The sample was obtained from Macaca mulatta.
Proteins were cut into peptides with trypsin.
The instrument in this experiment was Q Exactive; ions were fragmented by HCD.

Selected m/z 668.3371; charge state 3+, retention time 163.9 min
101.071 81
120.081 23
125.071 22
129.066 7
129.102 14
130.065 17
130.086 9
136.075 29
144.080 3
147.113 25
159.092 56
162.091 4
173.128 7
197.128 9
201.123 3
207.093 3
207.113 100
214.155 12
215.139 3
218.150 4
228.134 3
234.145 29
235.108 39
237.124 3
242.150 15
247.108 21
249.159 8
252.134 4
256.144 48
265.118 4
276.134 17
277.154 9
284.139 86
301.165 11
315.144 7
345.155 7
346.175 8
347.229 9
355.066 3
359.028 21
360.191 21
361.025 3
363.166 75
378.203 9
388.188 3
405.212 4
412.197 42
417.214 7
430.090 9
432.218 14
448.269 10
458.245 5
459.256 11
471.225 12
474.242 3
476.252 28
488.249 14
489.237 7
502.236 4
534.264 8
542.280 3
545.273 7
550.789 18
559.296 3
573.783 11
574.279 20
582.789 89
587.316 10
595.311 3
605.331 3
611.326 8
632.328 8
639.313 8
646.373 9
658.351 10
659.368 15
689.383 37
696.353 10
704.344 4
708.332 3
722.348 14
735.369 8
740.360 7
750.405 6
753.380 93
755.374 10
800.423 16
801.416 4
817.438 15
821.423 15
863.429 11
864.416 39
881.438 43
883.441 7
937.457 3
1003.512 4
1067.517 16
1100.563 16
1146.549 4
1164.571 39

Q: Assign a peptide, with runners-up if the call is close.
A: SFQIYTVPWQGTM(+15.99)TLSK
Confidence: secure, 99%

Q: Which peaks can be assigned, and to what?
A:
207.11 → a2
753.38 → y7
582.79 → y10++
284.14 → int PW
101.07 → imm. Q
363.17 → b3
159.09 → imm. W
256.14 → int PW-CO
881.44 → y8
412.20 → int PWQ
864.42 → y8-NH3
1164.57 → y10
235.11 → b2
689.38 → y7-CH4SO
234.15 → y2
136.08 → imm. Y
476.25 → b4
147.11 → y1
120.08 → imm. F
247.11 → int YT-H2O
360.19 → int IYT-H2O
574.28 → y10-NH3++
550.79 → y10-CH4SO++
276.13 → int FQ
1067.52 → y9
821.42 → b7-H2O
242.15 → int QI
817.44 → y8-CH4SO
722.35 → b6-H2O
432.22 → y8-H2O++
129.10 → y1-H2O
214.16 → int QI-CO
573.78 → y10-H2O++
863.43 → y8-H2O
696.35 → y6
755.37 → y13-H2O++
277.15 → int IY
197.13 → int VP
130.09 → y1-NH3
347.23 → y3
378.20 → int IYT
632.33 → y11++
249.16 → int IY-CO
735.37 → y7-H2O
639.31 → b5
534.26 → y9++
740.36 → b6
315.14 → int WQ
345.16 → b3-H2O
173.13 → int TV-CO
265.12 → int YT
405.21 → int QIY
595.31 → y5
215.14 → int TL
201.12 → int TV
237.12 → int YT-CO

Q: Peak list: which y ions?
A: y1, y2, y3, y5, y6, y7, y8, y9, y10 and y11.

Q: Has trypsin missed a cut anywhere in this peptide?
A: Count: 0.

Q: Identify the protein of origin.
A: Cystatin-C (CST3, O19092), residues 124 to 140; it is shared, with other genes numbering 1.